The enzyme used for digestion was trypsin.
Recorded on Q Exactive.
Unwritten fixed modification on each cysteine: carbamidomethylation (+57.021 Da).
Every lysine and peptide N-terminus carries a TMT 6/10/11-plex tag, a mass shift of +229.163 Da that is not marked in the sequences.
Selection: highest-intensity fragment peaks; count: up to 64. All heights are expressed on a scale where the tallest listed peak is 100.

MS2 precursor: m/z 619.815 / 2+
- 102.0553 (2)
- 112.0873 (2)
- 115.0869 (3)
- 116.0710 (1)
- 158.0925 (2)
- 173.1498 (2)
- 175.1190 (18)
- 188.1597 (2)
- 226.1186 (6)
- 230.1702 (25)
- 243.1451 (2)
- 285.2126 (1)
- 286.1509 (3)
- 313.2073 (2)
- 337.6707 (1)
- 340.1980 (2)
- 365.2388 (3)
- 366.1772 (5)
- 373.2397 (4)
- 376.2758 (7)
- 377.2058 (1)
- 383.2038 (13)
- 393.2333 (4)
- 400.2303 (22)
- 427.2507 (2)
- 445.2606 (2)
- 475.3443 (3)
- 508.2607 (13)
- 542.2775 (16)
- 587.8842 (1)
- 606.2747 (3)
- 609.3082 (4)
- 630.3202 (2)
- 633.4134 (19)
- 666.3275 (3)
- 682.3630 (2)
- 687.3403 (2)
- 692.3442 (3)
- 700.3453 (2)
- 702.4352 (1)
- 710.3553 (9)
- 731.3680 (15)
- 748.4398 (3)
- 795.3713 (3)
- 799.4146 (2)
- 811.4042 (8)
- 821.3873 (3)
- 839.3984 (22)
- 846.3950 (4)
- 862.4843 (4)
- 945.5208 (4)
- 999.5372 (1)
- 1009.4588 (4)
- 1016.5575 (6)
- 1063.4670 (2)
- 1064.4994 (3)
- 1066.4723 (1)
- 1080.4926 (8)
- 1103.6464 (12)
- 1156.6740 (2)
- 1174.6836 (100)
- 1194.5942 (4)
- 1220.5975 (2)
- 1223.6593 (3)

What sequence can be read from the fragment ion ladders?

The precursor ion at m/z 619.815 carries charge 2+, so its neutral mass is 1237.615 Da.

From the C-terminus, the y series, with water plus one proton (19.018) as its origin:
y1 175.1190: +156.1012 = R
y3 400.2303: +225.1113 = a gap, perhaps P + Q
y5 630.3202: +230.0899 = a gap, perhaps E + T, or M + V
y6 731.3680: +101.0478 = T
y7 846.3950: +115.0270 = D
From the end of the y ladder to the whole peptide (MH+): 392.23 = Y with the terminal +229.16

Take a proton (1.007) as the start and read the b series from the N-terminus:
b1 393.2333: +392.2260 = Y with the terminal +229.16
b2 508.2607: +115.0274 = D
b3 609.3082: +101.0475 = T
b4 710.3553: +101.0471 = T
b5 839.3984: +129.0431 = E
Gap from the last b ion to MH+ - H2O: 381.21 = an open gap

Reading, N- to C-terminus: YDTTE[gap 225.1113]R (unresolved stretches are given as masses).

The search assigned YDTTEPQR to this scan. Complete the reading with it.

PQ weighs 225.111, for the gap of 225.1113.
The whole peptide comes to 1237.614 Da, against 1237.615 measured.

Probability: 99%
Peaks accounted for:
- y1, 175.1190
- y3, 400.2303
- y5, 630.3202
- y6, 731.3680
- y7, 846.3950
- b1, 393.2333
- b2, 508.2607
- b3, 609.3082
- b4, 710.3553
- b5, 839.3984
- y1-NH3, 158.0925
- y2-NH3, 286.1509
- y3-NH3, 383.2038
- b4-H2O, 692.3442
- b5-H2O, 821.3873
- a1, 365.2388
- a4, 682.3630
- a5, 811.4042
- E immonium, 102.0553
- R-NH3 immonium, 112.0873
- cleaved tag, 230.1702